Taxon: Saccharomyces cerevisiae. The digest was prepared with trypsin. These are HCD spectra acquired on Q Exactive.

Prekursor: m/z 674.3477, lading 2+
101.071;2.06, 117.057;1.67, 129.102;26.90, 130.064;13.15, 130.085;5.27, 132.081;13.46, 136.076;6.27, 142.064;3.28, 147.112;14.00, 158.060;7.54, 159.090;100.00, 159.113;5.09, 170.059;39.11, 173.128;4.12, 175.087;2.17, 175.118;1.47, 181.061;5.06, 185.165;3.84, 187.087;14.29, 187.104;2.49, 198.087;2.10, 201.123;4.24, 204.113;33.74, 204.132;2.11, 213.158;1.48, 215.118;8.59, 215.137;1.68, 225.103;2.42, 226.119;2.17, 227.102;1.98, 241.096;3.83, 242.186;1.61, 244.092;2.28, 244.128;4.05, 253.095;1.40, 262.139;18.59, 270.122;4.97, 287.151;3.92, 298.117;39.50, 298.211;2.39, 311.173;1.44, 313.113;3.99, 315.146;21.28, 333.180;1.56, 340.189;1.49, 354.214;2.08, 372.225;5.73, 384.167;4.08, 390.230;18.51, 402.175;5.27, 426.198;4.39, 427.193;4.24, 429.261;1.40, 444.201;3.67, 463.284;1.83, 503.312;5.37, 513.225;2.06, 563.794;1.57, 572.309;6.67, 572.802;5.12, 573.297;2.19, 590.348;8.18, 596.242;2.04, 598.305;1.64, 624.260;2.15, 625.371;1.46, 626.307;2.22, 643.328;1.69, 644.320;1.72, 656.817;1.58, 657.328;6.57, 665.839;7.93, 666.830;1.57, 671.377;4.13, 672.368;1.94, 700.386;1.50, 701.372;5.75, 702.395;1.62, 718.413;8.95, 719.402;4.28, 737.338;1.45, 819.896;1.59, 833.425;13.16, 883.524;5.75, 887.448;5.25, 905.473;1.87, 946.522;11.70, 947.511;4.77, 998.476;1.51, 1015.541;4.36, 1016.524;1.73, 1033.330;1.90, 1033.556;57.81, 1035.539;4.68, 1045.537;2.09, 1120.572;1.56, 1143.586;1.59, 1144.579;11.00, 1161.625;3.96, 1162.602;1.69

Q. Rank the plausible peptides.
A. WQSLDQSIKDK (99%)

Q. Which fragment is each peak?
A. Imm-Q 101.07; y(1)-H2O 129.10; y(1)-NH3 130.09; y(1) 147.11; Imm-W 159.09; internal SL-CO 173.13; internal SL 201.12; internal IK 242.19; internal DQ 244.09; y(2)-H2O 244.13; y(2) 262.14; a(2) 287.15; b(2)-NH3 298.12; b(2) 315.15; y(3)-H2O 372.23; b(3)-H2O 384.17; y(3) 390.23; b(3) 402.18; y(4) 503.31; y(10)-H2O²⁺ 572.31; y(10)-NH3²⁺ 572.80; y(5) 590.35; prec-NH3²⁺ 665.84; y(6)-H2O 700.39; y(6)-NH3 701.37; y(6) 718.41; y(7) 833.43; y(8) 946.52; y(9)-H2O 1015.54; y(9)-NH3 1016.52; y(9) 1033.56; y(10)-H2O 1143.59; y(10)-NH3 1144.58; y(10) 1161.63

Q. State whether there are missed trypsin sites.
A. 1 altogether: after K9.

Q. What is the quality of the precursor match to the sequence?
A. From the calculated m/z, 674.3488, an error of -1.6 ppm follows.

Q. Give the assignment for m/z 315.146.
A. At m/z 315.146: b(2), corresponding to the first 2 residues (WQ), charge 1+.